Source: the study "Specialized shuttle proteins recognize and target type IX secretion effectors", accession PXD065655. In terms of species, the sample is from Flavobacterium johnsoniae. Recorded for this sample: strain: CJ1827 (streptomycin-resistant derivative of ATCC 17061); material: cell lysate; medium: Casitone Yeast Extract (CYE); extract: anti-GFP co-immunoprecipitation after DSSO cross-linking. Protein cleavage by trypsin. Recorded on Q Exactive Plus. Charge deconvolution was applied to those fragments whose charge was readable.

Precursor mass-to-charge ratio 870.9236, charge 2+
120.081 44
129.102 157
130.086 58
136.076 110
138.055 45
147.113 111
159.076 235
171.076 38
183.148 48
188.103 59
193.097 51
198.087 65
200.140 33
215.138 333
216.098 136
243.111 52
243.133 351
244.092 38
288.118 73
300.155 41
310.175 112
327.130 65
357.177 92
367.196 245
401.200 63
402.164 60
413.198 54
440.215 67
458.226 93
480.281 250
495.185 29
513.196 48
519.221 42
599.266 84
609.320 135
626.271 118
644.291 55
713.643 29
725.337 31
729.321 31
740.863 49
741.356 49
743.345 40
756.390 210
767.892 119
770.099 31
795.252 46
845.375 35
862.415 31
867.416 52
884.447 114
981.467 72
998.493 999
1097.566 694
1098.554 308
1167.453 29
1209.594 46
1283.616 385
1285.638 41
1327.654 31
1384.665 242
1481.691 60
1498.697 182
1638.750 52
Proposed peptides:
1) LENTE[Carbamidomethyl]VNQFELGYK (confidence 0.90)
Matched intensity: 78%
Backbone bonds with an ion: 12 of 13
Observed mass: 1739.833 Da
Explained peaks:
120.081 44 immonium F
129.102 157 y1-H2O
130.086 58 y1-NH3
136.076 110 immonium Y
138.055 45 n/a
147.113 111 y1
159.076 235 n/a
171.076 38 n/a
183.148 48 n/a
188.103 59 NT-CO internal
193.097 51 n/a
198.087 65 NT-H2O internal
200.140 33 n/a
215.138 333 a2
216.098 136 NT internal
243.111 52 n/a
243.133 351 b2
244.092 38 EN internal
288.118 73 TE[Carbamidomethyl] internal
300.155 41 ELG internal
310.175 112 y2
327.130 65 n/a
357.177 92 b3
367.196 245 y3
401.200 63 n/a
402.164 60 n/a
413.198 54 n/a
440.215 67 b4-H2O
458.226 93 b4
480.281 250 y4
495.185 29 n/a
513.196 48 n/a
519.221 42 NQFE internal
599.266 84 n/a
609.320 135 y5
626.271 118 b5-H2O
644.291 55 b5
713.643 29 n/a
725.337 31 b6-H2O
729.321 31 n/a
740.863 49 y12-H2O²⁺
741.356 49 y12-NH3²⁺
743.345 40 b6
756.390 210 y6
767.892 119 n/a
770.099 31 n/a
795.252 46 n/a
845.375 35 n/a
862.415 31 precursor-NH3²⁺
867.416 52 y7-NH3
884.447 114 y7
981.467 72 y8-NH3
998.493 999 y8
1097.566 694 y9
1098.554 308 n/a
1167.453 29 n/a
1209.594 46 n/a
1283.616 385 y10
1285.638 41 n/a
1327.654 31 n/a
1384.665 242 y11
1481.691 60 y12-NH3
1498.697 182 y12
1638.750 52 n/a